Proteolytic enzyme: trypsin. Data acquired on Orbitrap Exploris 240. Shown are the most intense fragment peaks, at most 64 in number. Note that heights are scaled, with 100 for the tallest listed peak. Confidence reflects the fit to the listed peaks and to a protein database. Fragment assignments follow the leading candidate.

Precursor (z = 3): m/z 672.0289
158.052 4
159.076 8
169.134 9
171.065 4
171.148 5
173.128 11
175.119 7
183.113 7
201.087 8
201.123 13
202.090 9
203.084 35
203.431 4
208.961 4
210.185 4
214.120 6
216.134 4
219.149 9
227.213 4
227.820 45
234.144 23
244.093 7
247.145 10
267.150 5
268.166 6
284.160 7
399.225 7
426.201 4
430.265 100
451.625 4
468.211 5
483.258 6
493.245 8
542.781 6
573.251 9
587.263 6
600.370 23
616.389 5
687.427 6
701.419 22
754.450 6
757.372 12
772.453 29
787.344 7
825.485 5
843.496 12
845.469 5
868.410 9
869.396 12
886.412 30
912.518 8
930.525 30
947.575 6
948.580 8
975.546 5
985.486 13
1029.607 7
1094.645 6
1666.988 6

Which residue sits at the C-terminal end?
K, lysine.

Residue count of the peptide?
Length: 20 residues.

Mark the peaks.
234.14 → y2 +SK
430.27 → y4 +PV
600.37 → y6 +GI
701.42 → y7 +T
772.45 → y8 +A
843.50 → y9 +A
930.53 → y10 +S
201.12 → b2 +VT
573.25 → b5 +ENE
757.37 → b7 +IA
886.41 → b8 +E
985.49 → b9 +V
216.13 → y2-H2O
754.45 → y8-H2O
825.49 → y9-H2O
912.52 → y10-H2O
183.11 → b2-H2O
426.20 → b4-H2O
868.41 → b8-H2O
173.13 → a2
159.08 → int SA
201.09 → int AE
244.09 → int EN
268.17 → int GIP
284.16 → int PVS
399.23 → int AEVV

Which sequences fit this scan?
VTENEIAEVVSAATGIPVSK, 99%